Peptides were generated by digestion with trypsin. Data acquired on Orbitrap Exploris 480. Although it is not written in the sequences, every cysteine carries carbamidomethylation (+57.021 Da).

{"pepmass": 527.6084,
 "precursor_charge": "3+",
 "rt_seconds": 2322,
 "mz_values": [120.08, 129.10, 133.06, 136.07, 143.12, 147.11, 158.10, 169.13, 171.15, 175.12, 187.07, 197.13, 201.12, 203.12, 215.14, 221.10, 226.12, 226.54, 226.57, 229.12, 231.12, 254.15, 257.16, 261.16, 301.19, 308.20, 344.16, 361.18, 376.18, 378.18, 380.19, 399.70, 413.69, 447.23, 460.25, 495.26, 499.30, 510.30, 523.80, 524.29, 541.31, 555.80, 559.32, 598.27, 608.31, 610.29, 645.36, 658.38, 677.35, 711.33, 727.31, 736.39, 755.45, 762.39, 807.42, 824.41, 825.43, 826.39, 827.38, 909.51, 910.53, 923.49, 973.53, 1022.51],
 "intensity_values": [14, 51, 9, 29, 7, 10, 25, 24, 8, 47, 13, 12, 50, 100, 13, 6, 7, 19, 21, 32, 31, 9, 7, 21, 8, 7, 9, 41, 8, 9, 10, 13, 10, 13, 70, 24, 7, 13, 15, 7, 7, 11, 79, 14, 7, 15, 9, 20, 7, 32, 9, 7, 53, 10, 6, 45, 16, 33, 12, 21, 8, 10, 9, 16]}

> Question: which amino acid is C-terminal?
That is arginine (R).

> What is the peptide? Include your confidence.
  VEIEHM[+15.9949]APVVVGER	99%

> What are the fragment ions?
y1 175.12
a2 201.12
b2 229.12
y3-NH3 344.16
y3 361.18
b6++ 378.18
int IEH 380.19
b7++ 413.69
y4 460.25
y10-CH4SO++ 523.80
y5-H2O 541.31
y10++ 555.80
y5 559.32
b5 608.31
y6 658.38
y7 755.45
b7 826.39
y9 973.53
b9 1022.51
Likely also present: MVLTYADNK (2+), giving y1 147.11, b2 231.12, y2 261.16, y3 376.18, y5 610.29, y6 711.33, y8 923.49